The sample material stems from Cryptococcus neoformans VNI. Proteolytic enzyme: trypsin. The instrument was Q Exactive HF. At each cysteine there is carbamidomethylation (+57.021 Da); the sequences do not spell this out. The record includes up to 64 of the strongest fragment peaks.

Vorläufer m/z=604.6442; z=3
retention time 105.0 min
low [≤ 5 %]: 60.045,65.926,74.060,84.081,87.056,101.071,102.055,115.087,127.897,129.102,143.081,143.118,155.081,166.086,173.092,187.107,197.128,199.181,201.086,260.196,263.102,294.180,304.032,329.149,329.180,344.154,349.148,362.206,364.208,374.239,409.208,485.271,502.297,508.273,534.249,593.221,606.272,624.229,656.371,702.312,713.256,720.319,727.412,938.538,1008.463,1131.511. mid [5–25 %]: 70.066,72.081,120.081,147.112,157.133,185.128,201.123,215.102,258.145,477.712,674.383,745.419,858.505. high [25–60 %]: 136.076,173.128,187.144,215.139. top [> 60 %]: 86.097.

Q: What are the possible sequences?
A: TLFDENYALAATQNLK - 0.99

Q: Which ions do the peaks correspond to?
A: 74.060: y1^2 | 84.081: imm K-17 | 86.097: imm L/I | 87.056: imm N | 101.071: imm Q | 102.055: imm E | 115.087: int. AA-28 | 120.081: imm F | 129.102: y1-18 | 136.076: imm Y | 143.081: int. AA | 147.112: y1 | 155.081: int. AT-18 | 157.133: int. AL-28 | 173.092: int. AT | 185.128: int. AL | 187.144: a2 | 197.128: b2-18 | 215.139: b2 | 260.196: y2 | 263.102: int. FD | 329.180: y6-17^2 | 344.154: int. TQN | 349.148: int. NYA | 362.206: b3 | 364.208: y7-18^2 | 374.239: y3 | 485.271: y4-17 | 502.297: y4 | 606.272: b5 | 656.371: y6-18 | 674.383: y6 | 702.312: b6-18 | 720.319: b6 | 727.412: y7-18 | 745.419: y7 | 858.505: y8